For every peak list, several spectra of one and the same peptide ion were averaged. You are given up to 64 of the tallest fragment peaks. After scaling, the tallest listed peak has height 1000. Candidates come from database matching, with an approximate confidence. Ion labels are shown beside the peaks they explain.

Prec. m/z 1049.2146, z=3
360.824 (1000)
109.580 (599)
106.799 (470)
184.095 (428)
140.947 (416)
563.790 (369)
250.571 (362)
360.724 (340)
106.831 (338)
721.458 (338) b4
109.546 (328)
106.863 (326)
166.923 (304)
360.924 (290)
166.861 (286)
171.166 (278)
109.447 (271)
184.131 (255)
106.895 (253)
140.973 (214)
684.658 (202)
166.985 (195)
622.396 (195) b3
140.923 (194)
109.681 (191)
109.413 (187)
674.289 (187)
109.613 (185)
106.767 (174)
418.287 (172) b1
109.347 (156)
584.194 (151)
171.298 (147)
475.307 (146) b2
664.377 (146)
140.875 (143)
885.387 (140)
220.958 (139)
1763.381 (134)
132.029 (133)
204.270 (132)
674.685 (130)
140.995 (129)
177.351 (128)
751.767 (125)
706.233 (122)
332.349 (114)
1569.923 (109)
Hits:
#1 (itraq8)-IGFVPEEATIVGNTC(cam)LYGATGGQIFAR - low

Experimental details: Species of origin: Arabidopsis thaliana. For these spectra the fragmentation method was HCD.